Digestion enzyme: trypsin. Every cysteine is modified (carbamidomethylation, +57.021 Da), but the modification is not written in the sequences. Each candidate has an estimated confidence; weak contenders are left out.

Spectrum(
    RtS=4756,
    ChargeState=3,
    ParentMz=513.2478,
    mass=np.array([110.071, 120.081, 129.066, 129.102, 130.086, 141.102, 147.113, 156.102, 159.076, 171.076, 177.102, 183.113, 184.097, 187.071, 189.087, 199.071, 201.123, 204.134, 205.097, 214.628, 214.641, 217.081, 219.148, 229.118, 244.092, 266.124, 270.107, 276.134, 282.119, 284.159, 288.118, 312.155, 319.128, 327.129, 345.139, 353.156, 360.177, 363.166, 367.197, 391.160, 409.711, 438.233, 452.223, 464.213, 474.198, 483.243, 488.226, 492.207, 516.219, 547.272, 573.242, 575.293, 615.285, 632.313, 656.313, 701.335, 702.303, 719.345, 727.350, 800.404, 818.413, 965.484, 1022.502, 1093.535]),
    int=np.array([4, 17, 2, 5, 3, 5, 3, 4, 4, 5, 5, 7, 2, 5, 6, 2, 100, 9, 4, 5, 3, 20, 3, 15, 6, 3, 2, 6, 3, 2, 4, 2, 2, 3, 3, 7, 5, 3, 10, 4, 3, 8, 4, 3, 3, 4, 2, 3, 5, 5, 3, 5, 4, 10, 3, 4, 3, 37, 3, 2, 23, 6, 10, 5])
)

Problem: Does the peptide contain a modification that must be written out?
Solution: No modifications to list.

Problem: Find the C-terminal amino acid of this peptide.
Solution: Lysine, symbol K.

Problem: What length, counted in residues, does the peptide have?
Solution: Peptide length = 15 residues.

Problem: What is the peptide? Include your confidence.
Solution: DLSEAGFVSGHAYGK [99%]

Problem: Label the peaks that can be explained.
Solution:
  201.123 a2
  719.345 y7
  818.413 y8
  217.081 int. SE
  120.081 F immonium
  229.118 b2
  632.313 y6
  1022.502 y10
  367.197 y3
  204.134 y2
  438.233 y4
  353.156 int. SGHA
  965.484 y9
  276.134 int. AGF
  189.087 int. SE-CO
  177.102 int. GF-CO
  547.272 y11 2+
  575.293 y5
  1093.535 y11
  360.177 y7 2+
  129.102 y1-H2O
  615.285 y6-NH3
  110.071 H immonium
  205.097 int. GF
  288.118 int. SEA
  701.335 y7-H2O
  483.243 y9 2+
  282.119 int. SGH
  702.303 b7-H2O
  147.113 y1
  130.086 y1-NH3
  345.139 int. SEAG
  409.711 y8 2+
  266.124 int. GHA
  199.071 int. SE-H2O
  800.404 y8-H2O
  129.066 int. AG
  270.107 int. SEA-H2O